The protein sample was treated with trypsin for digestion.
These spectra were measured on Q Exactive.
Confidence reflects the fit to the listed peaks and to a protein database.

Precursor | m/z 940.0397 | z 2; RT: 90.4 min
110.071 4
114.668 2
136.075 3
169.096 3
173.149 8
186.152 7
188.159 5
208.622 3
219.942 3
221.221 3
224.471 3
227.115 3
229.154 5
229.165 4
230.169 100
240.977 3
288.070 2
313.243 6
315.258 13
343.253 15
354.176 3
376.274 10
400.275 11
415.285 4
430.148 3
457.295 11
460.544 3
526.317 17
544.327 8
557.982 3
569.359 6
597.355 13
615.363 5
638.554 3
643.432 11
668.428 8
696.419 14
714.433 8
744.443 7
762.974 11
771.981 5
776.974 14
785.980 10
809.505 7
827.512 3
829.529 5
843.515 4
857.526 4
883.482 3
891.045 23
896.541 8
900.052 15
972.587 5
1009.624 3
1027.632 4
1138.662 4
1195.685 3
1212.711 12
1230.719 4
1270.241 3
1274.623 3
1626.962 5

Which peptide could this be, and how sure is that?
{"(tmt)-LGGSAVIS(ph)LEGK(tmt)PL": "85%", "(tmt)-LGGS(ph)AVISLEGK(tmt)PL": "15%"}
Same sequence; the site is what is uncertain.

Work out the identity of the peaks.
y2 = 229.15, whole tag = 230.17, a1 = 315.26, b1 = 343.25, b2 = 400.28, b3 = 457.30, b4-H2O = 526.32, b4 = 544.33, b5-H2O = 597.36, b5 = 615.36, y4 = 643.43, b6-H2O = 696.42, b6 = 714.43, b12-H3PO4²⁺ = 776.97, b7-H2O = 809.51, b7 = 827.51, prec-H3PO4²⁺ = 891.05, b8-H3PO4 = 896.54, b9-H3PO4 = 1009.62, b10-H3PO4 = 1138.66, b11-H3PO4 = 1195.69

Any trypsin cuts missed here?
Missed sites: 0.